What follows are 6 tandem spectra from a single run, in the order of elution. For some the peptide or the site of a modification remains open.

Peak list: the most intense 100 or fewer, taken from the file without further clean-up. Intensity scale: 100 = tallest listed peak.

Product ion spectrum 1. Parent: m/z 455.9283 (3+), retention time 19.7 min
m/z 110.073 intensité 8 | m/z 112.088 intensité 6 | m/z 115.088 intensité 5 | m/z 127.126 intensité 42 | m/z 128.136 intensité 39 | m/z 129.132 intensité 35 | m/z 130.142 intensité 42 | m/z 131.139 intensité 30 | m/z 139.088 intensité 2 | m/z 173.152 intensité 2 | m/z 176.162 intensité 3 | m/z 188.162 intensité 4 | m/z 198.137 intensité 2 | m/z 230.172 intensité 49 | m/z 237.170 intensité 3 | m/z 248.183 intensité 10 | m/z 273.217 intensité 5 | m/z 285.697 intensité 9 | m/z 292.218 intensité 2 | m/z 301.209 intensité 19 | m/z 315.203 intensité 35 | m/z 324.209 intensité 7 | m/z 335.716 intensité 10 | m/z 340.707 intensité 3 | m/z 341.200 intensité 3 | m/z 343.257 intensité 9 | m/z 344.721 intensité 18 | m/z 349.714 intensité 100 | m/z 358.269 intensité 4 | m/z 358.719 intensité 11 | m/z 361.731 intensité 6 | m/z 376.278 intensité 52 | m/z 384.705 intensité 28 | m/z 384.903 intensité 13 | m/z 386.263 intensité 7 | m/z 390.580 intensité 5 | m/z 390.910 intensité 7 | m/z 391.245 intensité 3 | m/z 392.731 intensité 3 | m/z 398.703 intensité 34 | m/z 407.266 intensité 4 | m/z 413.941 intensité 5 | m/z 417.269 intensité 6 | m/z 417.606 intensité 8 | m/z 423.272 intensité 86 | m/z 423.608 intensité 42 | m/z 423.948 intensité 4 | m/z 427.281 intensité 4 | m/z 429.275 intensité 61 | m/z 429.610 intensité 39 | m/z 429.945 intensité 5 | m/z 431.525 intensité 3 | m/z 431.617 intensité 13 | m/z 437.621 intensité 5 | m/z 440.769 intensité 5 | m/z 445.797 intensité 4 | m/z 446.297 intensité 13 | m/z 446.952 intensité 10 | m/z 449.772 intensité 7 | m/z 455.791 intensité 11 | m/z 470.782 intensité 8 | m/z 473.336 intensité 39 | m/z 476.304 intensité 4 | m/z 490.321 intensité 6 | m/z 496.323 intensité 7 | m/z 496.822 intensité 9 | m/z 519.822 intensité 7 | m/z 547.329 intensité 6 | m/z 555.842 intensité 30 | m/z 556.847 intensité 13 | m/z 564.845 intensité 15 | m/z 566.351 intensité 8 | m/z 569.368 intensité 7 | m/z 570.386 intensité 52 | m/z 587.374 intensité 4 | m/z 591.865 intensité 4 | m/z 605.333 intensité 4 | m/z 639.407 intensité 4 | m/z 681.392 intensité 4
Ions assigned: 376.278 [y(1)] | 473.336 [y(2)] | 237.170 [y(2)^2+] | 570.386 [y(3)] | 285.697 [y(3)^2+] | 386.263 [b(2)] | 315.203 [b(4)^2+] | 398.703 [b(5)^2+] | 639.407 [y(4)-98] | 349.714 [b(5)-98^2+] | 358.269 [a(2)] | 423.272 [prec-98^3+] | 112.088 [imm(R-17)] | 230.172 [intact tag] | 127.126 [reporter ion] | 128.136 [reporter ion] | 129.132 [reporter ion] | 130.142 [reporter ion] | 131.139 [reporter ion] | 423.608 [prec-98^3+ iso1]
Match: [+229.1629]-GVSRS[+79.9663]PPK[+229.1629]
ID confidence: 90%
Alternative assignments: -

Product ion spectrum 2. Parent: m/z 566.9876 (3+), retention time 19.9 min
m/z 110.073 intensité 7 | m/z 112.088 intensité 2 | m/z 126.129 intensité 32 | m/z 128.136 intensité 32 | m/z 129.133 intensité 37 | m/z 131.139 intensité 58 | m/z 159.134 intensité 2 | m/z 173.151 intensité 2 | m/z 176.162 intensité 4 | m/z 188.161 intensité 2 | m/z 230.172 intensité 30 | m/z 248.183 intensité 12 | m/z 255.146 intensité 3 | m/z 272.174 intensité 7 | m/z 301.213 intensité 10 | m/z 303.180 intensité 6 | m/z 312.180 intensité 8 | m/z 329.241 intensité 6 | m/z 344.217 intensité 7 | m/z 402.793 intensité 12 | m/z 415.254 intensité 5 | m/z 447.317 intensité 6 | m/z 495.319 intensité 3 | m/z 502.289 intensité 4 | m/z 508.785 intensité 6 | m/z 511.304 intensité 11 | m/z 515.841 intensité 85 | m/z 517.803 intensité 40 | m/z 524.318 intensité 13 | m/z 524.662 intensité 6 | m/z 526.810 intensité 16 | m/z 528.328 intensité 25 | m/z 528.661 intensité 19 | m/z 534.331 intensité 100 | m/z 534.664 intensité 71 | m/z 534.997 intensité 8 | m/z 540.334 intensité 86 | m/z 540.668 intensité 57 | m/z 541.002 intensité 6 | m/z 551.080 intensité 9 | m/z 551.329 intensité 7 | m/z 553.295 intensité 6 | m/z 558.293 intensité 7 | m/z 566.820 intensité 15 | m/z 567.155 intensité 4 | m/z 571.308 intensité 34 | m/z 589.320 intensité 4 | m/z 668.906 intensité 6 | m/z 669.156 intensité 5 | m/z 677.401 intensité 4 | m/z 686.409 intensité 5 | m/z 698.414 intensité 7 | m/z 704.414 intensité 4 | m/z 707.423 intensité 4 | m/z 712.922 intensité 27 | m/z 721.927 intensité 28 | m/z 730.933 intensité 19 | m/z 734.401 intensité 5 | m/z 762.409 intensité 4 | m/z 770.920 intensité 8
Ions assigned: 447.317 [y(2)] | 402.793 [y(3)^2+] | 515.841 [y(5)^2+] | 344.217 [b(1)] | 415.254 [b(2)] | 502.289 [b(3)] | 571.308 [b(4)-98] | 534.331 [prec-98^3+] | 230.172 [intact tag] | 126.129 [reporter ion] | 128.136 [reporter ion] | 129.133 [reporter ion] | 131.139 [reporter ion] | 534.664 [prec-98^3+ iso1] | 534.997 [prec-98^3+ iso2]
Match: [+229.1629]-NASS[+79.9663]PEK[+229.1629]AK[+229.1629]
ID confidence: 95%
Alternative assignments: -

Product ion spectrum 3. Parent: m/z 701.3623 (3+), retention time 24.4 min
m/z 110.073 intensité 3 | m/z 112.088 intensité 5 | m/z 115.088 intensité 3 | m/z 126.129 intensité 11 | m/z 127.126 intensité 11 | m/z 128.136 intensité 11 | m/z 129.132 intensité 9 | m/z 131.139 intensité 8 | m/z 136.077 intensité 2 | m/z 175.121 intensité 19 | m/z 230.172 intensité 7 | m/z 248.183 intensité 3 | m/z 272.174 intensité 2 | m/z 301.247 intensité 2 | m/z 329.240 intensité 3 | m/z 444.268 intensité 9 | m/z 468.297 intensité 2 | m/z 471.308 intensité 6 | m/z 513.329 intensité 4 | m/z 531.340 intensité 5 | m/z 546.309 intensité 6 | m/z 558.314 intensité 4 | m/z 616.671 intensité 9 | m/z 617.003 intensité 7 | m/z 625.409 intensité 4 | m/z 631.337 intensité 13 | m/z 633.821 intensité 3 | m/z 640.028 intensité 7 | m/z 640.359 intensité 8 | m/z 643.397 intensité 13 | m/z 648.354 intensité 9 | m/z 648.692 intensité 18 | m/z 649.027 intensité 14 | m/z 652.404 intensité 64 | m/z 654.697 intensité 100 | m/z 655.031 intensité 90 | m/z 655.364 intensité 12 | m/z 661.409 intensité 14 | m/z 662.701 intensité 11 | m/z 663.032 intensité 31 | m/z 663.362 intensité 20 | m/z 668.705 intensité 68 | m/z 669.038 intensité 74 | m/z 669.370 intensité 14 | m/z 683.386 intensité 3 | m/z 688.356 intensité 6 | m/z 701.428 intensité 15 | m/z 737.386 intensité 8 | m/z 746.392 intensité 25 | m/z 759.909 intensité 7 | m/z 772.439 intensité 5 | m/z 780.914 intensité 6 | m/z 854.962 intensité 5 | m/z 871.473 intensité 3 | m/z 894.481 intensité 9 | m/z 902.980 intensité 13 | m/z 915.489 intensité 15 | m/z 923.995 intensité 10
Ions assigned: 175.121 [y(1)] | 531.340 [y(4)] | 329.240 [b(1)] | 444.268 [b(2)] | 558.314 [b(3)] | 772.439 [b(5)] | 546.309 [b(7)^2+] | 513.329 [y(4)-18] | 780.914 [y(13)-98^2+] | 631.337 [b(9)-98^2+] | 737.386 [b(11)-98^2+] | 915.489 [b(14)-98^2+] | 301.247 [a(1)] | 668.705 [prec-98^3+] | 112.088 [imm(R-17)] | 136.077 [imm(Y)] | 230.172 [intact tag] | 126.129 [reporter ion] | 127.126 [reporter ion] | 128.136 [reporter ion] | 129.132 [reporter ion] | 131.139 [reporter ion] | 669.038 [prec-98^3+ iso1] | 669.370 [prec-98^3+ iso2]
Match: [+229.1629]-VDNLTYRTS[+79.9663]PDSLRR
ID confidence: 70%
Alternative assignments: [+229.1629]-VDNLTYRTSPDS[+79.9663]LRR, 20%; [+229.1629]-VDNLTYRT[+79.9663]SPDSLRR, 10%
The peaks do not settle the modification site.

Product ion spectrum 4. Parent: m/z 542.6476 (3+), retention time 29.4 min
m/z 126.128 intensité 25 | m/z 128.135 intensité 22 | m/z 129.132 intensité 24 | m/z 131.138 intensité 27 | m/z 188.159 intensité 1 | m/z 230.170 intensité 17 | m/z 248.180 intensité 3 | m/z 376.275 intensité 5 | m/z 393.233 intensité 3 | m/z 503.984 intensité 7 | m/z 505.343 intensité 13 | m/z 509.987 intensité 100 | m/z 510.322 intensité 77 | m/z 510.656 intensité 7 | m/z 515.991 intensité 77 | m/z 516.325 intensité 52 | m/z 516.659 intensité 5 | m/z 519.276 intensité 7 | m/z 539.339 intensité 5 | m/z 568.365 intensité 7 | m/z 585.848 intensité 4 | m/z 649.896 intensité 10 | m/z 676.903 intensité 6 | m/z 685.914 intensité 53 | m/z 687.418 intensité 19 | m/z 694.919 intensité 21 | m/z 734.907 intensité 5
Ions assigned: 376.275 [y(1)] | 539.339 [y(2)] | 505.343 [y(4)^2+] | 393.233 [b(1)] | 568.365 [y(6)-98^2+] | 519.276 [b(3)-98] | 509.987 [prec-98^3+] | 230.170 [intact tag] | 126.128 [reporter ion] | 128.135 [reporter ion] | 129.132 [reporter ion] | 131.138 [reporter ion] | 510.322 [prec-98^3+ iso1] | 510.656 [prec-98^3+ iso2]
Match: [+229.1629]-YGS[+79.9663]LK[+229.1629]YK[+229.1629]
ID confidence: 99%
Alternative assignments: -

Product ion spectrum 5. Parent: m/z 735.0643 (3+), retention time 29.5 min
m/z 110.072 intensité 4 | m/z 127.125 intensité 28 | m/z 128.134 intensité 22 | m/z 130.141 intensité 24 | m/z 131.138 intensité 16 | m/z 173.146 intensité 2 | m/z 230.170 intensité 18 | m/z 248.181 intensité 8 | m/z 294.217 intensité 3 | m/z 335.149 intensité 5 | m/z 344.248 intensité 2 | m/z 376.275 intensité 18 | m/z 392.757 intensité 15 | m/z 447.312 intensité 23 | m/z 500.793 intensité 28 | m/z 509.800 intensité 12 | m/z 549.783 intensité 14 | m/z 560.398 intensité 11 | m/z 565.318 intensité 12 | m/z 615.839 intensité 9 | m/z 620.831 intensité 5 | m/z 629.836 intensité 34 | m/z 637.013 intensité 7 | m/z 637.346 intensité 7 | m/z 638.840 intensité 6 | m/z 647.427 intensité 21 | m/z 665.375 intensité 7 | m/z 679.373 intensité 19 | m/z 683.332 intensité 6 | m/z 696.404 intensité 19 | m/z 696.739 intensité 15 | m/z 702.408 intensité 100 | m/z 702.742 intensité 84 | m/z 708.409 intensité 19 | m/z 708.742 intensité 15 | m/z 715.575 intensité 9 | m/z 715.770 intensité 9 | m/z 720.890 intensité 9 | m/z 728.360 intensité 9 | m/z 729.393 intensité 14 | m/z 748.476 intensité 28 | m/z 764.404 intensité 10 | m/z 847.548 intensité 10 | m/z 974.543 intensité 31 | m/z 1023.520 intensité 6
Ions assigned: 376.275 [y(1)] | 447.312 [y(2)] | 560.398 [y(3)] | 647.427 [y(4)] | 748.476 [y(5)] | 847.548 [y(6)] | 294.217 [b(1)^2+] | 549.783 [b(5)^2+] | 728.360 [b(8)^2+] | 392.757 [b(3)-98^2+] | 500.793 [b(5)-98^2+] | 565.318 [b(6)-98^2+] | 629.836 [b(7)-98^2+] | 679.373 [b(8)-98^2+] | 702.408 [prec-98^3+] | 729.393 [prec-17^3+] | 230.170 [intact tag] | 127.125 [reporter ion] | 128.134 [reporter ion] | 130.141 [reporter ion] | 131.138 [reporter ion] | 702.742 [prec-98^3+ iso1]
Match: [+229.1629]-K[+229.1629]QS[+79.9663]TDEEVTSLAK[+229.1629]
ID confidence: 95%
Alternative assignments: -

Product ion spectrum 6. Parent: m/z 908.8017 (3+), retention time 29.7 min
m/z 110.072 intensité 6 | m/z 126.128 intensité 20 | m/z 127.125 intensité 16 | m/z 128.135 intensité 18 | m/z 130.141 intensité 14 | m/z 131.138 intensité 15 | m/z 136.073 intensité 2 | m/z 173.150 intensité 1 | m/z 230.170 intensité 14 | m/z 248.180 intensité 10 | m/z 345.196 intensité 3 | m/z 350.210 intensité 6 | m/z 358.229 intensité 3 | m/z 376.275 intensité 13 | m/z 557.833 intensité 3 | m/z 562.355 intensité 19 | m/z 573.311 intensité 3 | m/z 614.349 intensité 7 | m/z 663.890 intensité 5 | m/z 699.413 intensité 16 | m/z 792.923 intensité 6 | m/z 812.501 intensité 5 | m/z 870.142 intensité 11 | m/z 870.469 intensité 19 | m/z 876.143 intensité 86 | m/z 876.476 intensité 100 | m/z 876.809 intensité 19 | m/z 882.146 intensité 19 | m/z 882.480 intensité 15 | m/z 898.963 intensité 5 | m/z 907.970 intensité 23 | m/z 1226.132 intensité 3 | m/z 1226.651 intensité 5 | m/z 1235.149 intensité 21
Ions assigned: 376.275 [y(1)] | 562.355 [y(2)] | 699.413 [y(3)] | 350.210 [y(3)^2+] | 812.501 [y(4)] | 358.229 [b(1)] | 614.349 [b(7)-98^2+] | 792.923 [b(10)-98^2+] | 876.143 [prec-98^3+] | 110.072 [imm(H)] | 230.170 [intact tag] | 126.128 [reporter ion] | 127.125 [reporter ion] | 128.135 [reporter ion] | 130.141 [reporter ion] | 131.138 [reporter ion] | 876.476 [prec-98^3+ iso1] | 876.809 [prec-98^3+ iso2]
Match: [+229.1629]-QQSK[+229.1629]S[+79.9663]NNVEETEIHWK[+229.1629]
ID confidence: 80%
Alternative assignments: [+229.1629]-QQS[+79.9663]K[+229.1629]SNNVEETEIHWK[+229.1629], 20%
The peaks do not settle the modification site.

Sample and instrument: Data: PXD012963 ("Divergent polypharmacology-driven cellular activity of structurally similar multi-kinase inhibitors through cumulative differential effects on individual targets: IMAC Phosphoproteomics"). Sample organism: Homo sapiens. The study compares two structurally related multi-kinase inhibitors, foretinib and cabozantinib, in lung cancer cells to explain their different anticancer activity. This dataset holds IMAC phosphoproteomics of H1155 cells treated with either drug or DMSO in duplicate, with all six samples combined in one TMT 6-plex pool and split into fractions. The sample: strain: NCI-H1155; material: cells; health: lung cancer cell line; dose: 1 µM; time: 3 h; extract: IMAC phosphopeptide enrichment; tmt channels: DMSO vehicle, foretinib, cabozantinib (duplicates each). The sample was digested using trypsin. Tandem mass spectra were obtained on Q Exactive.